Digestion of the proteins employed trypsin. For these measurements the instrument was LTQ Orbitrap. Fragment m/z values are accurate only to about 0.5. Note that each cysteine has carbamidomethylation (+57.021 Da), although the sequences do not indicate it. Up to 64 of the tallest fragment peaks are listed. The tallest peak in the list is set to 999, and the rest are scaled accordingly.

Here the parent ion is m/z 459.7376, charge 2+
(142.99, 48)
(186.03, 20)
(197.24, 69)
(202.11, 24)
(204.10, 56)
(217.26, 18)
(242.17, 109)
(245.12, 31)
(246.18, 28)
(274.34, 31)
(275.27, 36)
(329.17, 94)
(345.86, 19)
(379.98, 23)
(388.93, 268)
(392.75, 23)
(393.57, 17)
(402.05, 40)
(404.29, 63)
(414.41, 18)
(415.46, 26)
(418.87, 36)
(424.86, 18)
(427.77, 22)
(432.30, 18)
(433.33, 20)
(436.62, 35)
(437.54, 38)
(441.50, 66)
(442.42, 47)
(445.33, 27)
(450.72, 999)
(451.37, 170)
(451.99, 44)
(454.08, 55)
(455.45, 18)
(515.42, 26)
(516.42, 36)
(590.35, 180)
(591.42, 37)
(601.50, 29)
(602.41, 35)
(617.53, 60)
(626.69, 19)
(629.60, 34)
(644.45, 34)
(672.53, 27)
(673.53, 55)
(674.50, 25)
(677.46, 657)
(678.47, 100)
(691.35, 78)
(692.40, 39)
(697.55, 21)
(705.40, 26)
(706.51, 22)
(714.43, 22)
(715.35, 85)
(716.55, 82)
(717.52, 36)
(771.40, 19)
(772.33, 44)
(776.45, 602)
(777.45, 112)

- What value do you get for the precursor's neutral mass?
  Using (m/z − 1.00728) × 2, the mass is 917.461 Da.

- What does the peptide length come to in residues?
  Length: 9 residues.

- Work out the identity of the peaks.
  [(204.10, "y2"), (242.17, "b3"), (275.27, "y3"), (329.17, "b4"), (388.93, "y7^2"), (404.29, "y4"), (450.72, "precursor-18^2"), (515.42, "b5"), (590.35, "y5"), (591.42, "y5 iso1"), (644.45, "b6"), (677.46, "y6"), (678.47, "y6 iso1"), (715.35, "b7"), (772.33, "b8"), (776.45, "y7"), (777.45, "y7 iso1")]

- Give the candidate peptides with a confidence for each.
  AAVSWEAGK (0.99)

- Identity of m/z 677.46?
  m/z 677.46, ion y6, the last 6 residues (SWEAGK), charge 1+.

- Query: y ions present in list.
  y2, y3, y4, y5, y6 and y7.